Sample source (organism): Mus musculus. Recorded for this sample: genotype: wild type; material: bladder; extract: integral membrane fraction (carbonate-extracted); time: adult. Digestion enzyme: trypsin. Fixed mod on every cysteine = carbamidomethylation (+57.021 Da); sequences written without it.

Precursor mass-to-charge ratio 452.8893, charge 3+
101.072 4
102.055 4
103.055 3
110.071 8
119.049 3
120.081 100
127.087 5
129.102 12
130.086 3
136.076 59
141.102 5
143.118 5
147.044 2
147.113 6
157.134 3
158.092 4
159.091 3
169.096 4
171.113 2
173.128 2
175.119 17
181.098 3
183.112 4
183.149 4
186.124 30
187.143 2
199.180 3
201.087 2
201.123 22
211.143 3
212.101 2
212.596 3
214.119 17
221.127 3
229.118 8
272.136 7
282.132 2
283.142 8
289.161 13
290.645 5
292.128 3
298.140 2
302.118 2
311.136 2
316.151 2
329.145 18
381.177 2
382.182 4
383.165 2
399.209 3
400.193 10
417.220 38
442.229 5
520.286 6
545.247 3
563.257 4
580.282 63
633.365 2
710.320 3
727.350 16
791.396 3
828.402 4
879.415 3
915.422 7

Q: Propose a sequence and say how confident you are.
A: NVDLSTFYQNR
Confidence: 99%

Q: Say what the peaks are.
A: 120.081 immonium F; 580.282 y4; 136.076 immonium Y; 417.220 y3; 186.124 a2; 201.123 LS internal; 329.145 b3; 175.119 y1; 214.119 b2; 727.350 y5; 289.161 y2; 400.193 y3-NH3; 229.118 DL internal; 272.136 y2-NH3; 915.422 y7; 442.229 b4; 290.645 y4 2+; 101.072 immonium Q; 563.257 y4-NH3; 158.092 y1-NH3; 828.402 y6; 183.112 LS-H2O internal; 292.128 YQ internal; 399.209 y3-H2O; 710.320 y5-NH3; 173.128 LS-CO internal; 311.136 b3-H2O; 282.132 y4-NH3 2+; 298.140 DLS-H2O internal; 316.151 DLS internal

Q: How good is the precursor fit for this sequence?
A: From the calculated m/z, 452.8896, an error of -0.7 ppm follows.